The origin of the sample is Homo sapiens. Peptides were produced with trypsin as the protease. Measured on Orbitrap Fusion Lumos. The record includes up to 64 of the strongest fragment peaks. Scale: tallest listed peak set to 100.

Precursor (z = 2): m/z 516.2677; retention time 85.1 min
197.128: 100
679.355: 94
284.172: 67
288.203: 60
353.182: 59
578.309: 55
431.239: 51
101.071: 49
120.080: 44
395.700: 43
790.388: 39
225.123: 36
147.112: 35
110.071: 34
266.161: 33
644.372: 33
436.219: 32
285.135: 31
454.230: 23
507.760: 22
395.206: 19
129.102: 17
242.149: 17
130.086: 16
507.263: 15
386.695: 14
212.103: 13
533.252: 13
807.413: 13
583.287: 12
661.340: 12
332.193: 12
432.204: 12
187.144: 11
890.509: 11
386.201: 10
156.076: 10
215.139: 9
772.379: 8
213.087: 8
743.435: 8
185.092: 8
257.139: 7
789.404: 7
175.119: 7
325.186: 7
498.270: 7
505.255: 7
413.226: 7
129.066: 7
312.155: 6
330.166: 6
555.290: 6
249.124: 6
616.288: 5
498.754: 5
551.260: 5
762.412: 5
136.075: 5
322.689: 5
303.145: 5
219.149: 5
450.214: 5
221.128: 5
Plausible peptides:
1) [Gln->pyro-Glu]-QLQTFFHK (0.90)
2) [Gln->pyro-Glu]-QIQTFFHK (0.05)
The sequence fits with Ile and with Leu.
Mods: cyclisation to pyroglutamate on the N-terminus | Mass error: -2.7 ppm | Intensity explained: 77% | Bond coverage: 6 of 7 | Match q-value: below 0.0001 | Residues the ladder does not order: Q1-L2
Annotated peaks under the best match:
y1 +K 147.112
y2 +H 284.172
y3 +F 431.239
y4 +F 578.309
y5 +T 679.355
y6 +Q 807.413
b2 +[Gln->pyro-Glu]-QL 225.123
b3 +Q 353.182
b4 +T 454.230
y1-H2O 129.102
y1-NH3 130.086
y2-H2O 266.161
y3-H2O 413.226
y5-H2O 661.340
y6-H2O 789.404
y6-NH3 790.388
y6-H2O^2 395.206
y6-NH3^2 395.700
b4-H2O 436.219
b5-H2O 583.287
a2 197.128
a3 325.186
precursor-H2O^2 507.263
precursor-NH3^2 507.760
int(TF-CO) 221.128
int(LQ) 242.149
int(TF) 249.124
int(FH-CO) 257.139
int(FH) 285.135
int(FFH) 432.204
int(TFFH) 533.252
imm(Q) 101.071
imm(H) 110.071
imm(F) 120.080